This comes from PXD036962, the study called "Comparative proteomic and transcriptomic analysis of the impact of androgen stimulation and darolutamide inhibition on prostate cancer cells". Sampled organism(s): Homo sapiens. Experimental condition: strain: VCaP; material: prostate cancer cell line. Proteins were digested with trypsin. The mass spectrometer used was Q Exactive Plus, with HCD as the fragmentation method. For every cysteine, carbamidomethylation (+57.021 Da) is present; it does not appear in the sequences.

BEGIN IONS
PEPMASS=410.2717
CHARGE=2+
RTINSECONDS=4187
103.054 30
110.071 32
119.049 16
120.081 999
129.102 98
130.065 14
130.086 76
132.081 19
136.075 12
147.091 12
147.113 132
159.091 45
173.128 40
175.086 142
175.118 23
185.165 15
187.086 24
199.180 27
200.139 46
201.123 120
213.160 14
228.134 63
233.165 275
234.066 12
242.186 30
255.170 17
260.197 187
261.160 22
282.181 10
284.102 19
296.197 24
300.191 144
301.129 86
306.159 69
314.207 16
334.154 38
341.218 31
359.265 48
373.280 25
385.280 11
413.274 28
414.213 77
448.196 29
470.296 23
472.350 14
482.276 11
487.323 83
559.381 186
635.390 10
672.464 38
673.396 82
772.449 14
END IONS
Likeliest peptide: FISLVLK
P(correct): 0.65
Not ruled out: FLVTVIK (confidence 0.20); FLSIVLK (confidence 0.10)
Peaks accounted for (top candidate): {"Imm-F": 120.081, "y1-H2O": 129.102, "y1-NH3": 130.086, "y1": 147.113, "int IS-CO": 173.128, "int LV-CO": 185.165, "int IS": 201.123, "int LV": 213.160, "a2": 233.165, "y2-H2O": 242.186, "y2": 260.197, "b2": 261.160, "int SLV-H2O": 282.181, "int ISL-H2O": 296.197, "int SLV": 300.191, "int ISL": 314.207, "y3": 359.265, "int ISLV": 413.274, "y4": 472.350, "y5": 559.381, "y6": 672.464}